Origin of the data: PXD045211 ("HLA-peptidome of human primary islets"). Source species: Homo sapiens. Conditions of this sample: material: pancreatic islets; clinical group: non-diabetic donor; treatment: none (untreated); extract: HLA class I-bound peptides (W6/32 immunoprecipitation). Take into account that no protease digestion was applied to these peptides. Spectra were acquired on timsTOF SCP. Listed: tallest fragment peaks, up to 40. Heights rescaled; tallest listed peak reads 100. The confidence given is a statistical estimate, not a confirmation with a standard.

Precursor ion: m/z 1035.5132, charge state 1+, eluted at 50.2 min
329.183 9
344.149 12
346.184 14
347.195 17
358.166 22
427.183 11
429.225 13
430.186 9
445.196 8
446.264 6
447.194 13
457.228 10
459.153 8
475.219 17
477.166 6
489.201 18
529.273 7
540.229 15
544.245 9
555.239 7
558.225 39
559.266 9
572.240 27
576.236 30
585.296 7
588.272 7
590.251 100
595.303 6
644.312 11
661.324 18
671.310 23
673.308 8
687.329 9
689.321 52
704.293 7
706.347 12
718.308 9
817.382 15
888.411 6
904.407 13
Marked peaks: 347.195 [y3 +QSL]; 446.264 [y4 +V]; 346.184 [b3 +TMI]; 475.219 [b4 +E]; 590.251 [b5 +D]; 689.321 [b6 +V]; 817.382 [b7 +Q]; 904.407 [b8 +S]; 329.183 [y3-H2O]; 673.308 [y6-NH3]; 572.240 [b5-H2O]; 671.310 [b6-H2O]; 661.324 [a6]; 344.149 [int(EDV)]; 358.166 [int(IED)]; 457.228 [int(IEDV)]; 489.201 [int(MIED)]
Suggested sequence: TMIEDVQSL
Probability correct: 0.99
PTMs: none
Formula: C43H74N10O17S
Calculated mass: 1034.4954 Da
Precursor mass error: +10.2 ppm
Bonds covered: 6 of 8
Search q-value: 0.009
Measured neutral mass: 1034.506 Da
Order not fixed by the main ion series: T1-I3